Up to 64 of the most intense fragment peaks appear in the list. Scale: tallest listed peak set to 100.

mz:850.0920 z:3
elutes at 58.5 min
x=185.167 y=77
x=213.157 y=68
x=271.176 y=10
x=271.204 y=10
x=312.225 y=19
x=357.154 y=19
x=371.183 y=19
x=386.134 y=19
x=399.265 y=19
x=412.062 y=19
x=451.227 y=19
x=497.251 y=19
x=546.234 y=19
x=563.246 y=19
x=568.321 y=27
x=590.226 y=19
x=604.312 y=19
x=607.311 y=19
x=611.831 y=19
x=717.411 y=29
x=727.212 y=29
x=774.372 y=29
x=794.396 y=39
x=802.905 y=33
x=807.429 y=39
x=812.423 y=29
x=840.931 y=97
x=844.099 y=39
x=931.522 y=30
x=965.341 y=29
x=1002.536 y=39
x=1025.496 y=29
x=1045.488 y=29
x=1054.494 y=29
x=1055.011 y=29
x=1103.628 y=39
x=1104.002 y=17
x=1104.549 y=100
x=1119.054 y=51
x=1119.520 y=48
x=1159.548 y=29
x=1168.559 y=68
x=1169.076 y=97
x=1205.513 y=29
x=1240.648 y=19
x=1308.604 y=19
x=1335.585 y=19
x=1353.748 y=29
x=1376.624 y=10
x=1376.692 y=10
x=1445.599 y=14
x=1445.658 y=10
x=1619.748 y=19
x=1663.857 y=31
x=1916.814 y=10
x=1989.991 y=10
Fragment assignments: [(717.411, "y6"), (931.522, "y8"), (1002.536, "y9"), (1240.648, "y11"), (1353.748, "y12"), (1168.559, "y19++"), (213.157, "b2"), (312.225, "b3"), (399.265, "b4"), (1308.604, "b10"), (1445.658, "b11"), (611.831, "y11-H2O++"), (1159.548, "y19-H2O++"), (185.167, "a2"), (844.099, "precursor-H2O+++")]
Match: LVVSTSC(gsh)SLLHTAVDLINETK
How sure: very low

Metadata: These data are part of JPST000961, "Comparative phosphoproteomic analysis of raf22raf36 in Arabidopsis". The sample originates from Arabidopsis thaliana. For digestion, trypsin was used. Spectra were acquired on TripleTOF 5600.